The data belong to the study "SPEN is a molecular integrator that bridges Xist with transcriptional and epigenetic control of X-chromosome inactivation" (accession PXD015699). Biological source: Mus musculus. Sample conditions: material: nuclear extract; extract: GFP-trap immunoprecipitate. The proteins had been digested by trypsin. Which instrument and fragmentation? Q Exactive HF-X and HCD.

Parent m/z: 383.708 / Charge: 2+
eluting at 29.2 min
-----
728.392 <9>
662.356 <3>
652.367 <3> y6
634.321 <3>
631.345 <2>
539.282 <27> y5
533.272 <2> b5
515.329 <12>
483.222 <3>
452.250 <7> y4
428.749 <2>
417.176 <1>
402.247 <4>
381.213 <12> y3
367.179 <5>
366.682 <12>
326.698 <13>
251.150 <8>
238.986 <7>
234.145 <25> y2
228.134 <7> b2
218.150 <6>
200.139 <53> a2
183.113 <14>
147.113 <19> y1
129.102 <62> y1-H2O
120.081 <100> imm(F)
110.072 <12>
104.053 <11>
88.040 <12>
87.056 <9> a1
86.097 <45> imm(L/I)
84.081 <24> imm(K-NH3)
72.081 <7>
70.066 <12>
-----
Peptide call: NLSAFSK 0.99
Formula: C34H55N9O11; Calculated mass: 765.4021 Da; Matched intensity: 71%; Protein's organism: Mus musculus; Precursor neutral mass: 765.401 Da